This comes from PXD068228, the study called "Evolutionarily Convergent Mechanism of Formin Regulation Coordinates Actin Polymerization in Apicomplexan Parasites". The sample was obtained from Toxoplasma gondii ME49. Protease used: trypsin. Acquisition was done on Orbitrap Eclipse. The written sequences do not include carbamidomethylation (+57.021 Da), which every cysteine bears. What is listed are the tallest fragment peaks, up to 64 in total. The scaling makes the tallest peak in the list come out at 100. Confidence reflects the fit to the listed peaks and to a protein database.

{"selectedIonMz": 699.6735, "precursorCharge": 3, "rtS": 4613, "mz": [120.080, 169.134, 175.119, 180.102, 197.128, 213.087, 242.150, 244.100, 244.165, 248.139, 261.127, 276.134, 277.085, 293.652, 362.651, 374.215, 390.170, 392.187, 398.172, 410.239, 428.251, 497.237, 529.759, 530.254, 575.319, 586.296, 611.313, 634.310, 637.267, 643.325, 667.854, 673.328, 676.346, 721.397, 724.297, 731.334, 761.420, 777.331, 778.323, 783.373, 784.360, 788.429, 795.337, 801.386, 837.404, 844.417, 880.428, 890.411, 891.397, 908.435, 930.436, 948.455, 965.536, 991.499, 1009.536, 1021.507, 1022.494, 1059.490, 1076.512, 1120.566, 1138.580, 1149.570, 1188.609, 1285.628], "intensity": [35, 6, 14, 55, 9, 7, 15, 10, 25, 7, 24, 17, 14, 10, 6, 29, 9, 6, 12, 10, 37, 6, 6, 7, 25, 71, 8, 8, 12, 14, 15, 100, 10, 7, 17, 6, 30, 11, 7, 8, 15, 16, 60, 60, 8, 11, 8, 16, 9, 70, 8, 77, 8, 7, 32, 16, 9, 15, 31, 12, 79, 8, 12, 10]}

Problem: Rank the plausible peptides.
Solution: SPTM[+15.9949]YQALIQFQSPDQAR
P(correct): 99%
Also possible: -

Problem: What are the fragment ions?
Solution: 120.080 [immonium F] | 175.119 [y1] | 213.087 [int PD] | 242.150 [int IQ] | 248.139 [int QF-CO] | 276.134 [int QF] | 293.652 [y5²⁺] | 374.215 [y3] | 392.187 [y7-H2O²⁺] | 529.759 [y9-H2O²⁺] | 586.296 [y5] | 637.267 [int PTM[+15.9949]YQ] | 643.325 [y11-NH3²⁺] | 673.328 [y6] | 724.297 [b6] | 731.334 [b7-CH4SO] | 777.331 [b7-H2O] | 783.373 [y7-H2O] | 784.360 [y7-NH3] | 795.337 [b7] | 801.386 [y7] | 844.417 [b8-CH4SO] | 890.411 [b8-H2O] | 891.397 [b8-NH3] | 930.436 [y8-H2O] | 948.455 [y8] | 1021.507 [b9] | 1059.490 [y9-NH3] | 1076.512 [y9] | 1149.570 [b10]
Likely co-fragmented peptide: IM[+15.9949]ETFSVFPSPK (2+, m/z 699.85): 244.165 [y2] | 261.127 [b2] | 390.170 [b3] | 428.251 [y4] | 575.319 [y5] | 761.420 [y7] | 1009.536 [y9] | 1138.580 [y10]